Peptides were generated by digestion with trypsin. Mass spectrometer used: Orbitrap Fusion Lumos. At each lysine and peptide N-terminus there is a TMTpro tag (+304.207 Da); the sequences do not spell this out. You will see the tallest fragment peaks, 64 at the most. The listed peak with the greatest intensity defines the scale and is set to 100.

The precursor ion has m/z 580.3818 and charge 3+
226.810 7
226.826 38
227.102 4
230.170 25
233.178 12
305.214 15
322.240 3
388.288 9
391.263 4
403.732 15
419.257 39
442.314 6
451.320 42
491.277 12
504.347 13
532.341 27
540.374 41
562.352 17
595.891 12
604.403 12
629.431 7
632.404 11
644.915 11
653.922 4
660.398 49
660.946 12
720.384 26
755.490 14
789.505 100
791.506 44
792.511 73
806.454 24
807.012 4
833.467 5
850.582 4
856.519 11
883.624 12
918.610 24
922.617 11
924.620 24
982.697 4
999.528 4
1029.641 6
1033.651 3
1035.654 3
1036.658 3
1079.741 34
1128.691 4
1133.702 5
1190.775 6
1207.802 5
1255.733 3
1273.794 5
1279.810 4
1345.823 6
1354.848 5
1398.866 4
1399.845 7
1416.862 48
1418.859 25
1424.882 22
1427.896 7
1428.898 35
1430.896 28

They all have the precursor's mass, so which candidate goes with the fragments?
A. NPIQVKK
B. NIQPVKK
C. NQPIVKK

Selected: B, NIQPVKK. Matches (b and y ions) = 8 for A, 14 for B and 8 for C.

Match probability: 99%
Fragment matches: {"660.398": "b3+", "451.320": "y1+", "540.374": "y4++", "419.257": "b1+", "1079.741": "y4+", "532.341": "b2+", "305.214": "cleaved tag", "504.347": "a2+", "883.624": "y2+", "660.946": "y6++", "604.403": "y5++", "595.891": "y5-NH3++", "644.915": "b6++", "632.404": "a3+", "856.519": "b5+", "629.431": "PVK internal", "1190.775": "y5-NH3+", "442.314": "y2++", "1207.802": "y5+", "391.263": "a1+", "982.697": "y3+"}